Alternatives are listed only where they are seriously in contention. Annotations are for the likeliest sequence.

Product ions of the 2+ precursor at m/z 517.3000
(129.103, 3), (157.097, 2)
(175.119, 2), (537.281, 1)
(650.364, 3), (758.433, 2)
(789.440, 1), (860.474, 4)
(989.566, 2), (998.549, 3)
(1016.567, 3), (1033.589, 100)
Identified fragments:
ion	m/z
y1 +R	175.119
y4 +FNT	537.281
y5 +I	650.364
b2 +GV	157.097
b7	758.433
y6-NH3	789.440
y7-NH3	860.474
a2	129.103
precursor	1033.589
Match: GVARIFNTR
Match confidence: probable, 90%
Modified residues: none | Molecular formula: C45H76N16O12 | Observed mass: 1032.585 Da | Stretches of unproven order: G1-V2, A3-R4, F6-N7

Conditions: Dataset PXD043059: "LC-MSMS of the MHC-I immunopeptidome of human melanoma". The sample was taken from Homo sapiens. Conditions of this sample: extract: MHC class I immunoprecipitated peptides. Take into account that no protease digestion was applied to these peptides. For these measurements the instrument was orbitrap.